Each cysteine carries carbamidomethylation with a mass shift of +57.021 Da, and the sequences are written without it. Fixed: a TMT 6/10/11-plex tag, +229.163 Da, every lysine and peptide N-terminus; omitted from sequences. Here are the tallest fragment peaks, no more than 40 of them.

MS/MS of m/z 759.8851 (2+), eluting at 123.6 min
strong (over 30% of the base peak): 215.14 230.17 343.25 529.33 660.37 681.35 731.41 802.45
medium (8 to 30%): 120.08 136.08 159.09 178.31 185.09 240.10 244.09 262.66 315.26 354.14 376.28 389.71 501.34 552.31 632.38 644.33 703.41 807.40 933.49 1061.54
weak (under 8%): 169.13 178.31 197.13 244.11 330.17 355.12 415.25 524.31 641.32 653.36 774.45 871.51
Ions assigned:
215.14,y2
330.17,y3
343.25,b1
529.33,b2
660.37,b3
731.41,b4
802.45,b5
933.49,b6
1061.54,b7
197.13,y2-H2O
315.26,a1
501.34,a2
632.38,a3
703.41,a4
774.45,a5
244.09,int QD
159.09,W immonium
230.17,intact tag
Interpretation: LWMAAMQQDPV 99%
Formula: C65[13C]4H108N15[15N]O18S2; Precursor mass error: -1.1 ppm; Intensity explained: 73%; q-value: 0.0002; Precursor neutral mass: 1517.756 Da; Specificity: one end was not made by the enzyme

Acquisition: organism=Mus musculus. The sample: material: jejunal tissue. The digesting enzyme was trypsin. MS instrument: Orbitrap Fusion Lumos | fragmentation: HCD.